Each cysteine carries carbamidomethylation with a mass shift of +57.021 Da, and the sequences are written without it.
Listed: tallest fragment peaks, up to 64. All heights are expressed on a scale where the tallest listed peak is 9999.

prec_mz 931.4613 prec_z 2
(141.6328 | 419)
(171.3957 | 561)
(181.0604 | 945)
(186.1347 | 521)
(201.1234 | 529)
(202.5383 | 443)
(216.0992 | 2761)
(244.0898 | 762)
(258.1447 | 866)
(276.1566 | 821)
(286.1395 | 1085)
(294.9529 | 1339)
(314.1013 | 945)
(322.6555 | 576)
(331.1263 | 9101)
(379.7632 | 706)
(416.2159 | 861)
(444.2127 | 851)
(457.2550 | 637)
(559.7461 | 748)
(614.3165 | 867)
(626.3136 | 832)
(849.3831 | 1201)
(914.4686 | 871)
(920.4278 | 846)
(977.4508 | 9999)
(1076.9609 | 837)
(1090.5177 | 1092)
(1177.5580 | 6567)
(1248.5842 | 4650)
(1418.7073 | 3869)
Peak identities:
mz,ion
201.1234,internal SL
216.0992,b2
258.1447,y2-H2O
276.1566,y2
286.1395,internal DIG
314.1013,b3-NH3
331.1263,b3
416.2159,a4
444.2127,b4
614.3165,b6
849.3831,y7
920.4278,y8
977.4508,y9
1090.5177,y10
1177.5580,y11
1248.5842,y12
1418.7073,y14
Best candidate: SQDIGLASLGASDEEIEK
Estimated confidence: firm, 99%
Next best: none close
Modified residues: none
Elemental formula: C77H128N20O33
Theoretical neutral mass: 1860.8953 Da
Error: +6.9 ppm
Intensity explained: 82%
Cleavages seen: 10 of 17
From protein: Tyrosine 3-monooxygenase (TH, P07101)
Location: 379-396
Species: Homo sapiens
Order taken from the database: S1-Q2, G5-L6, S12-I16, E17-K18

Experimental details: The sample material stems from Homo sapiens. The data were collected using HCD fragmentation.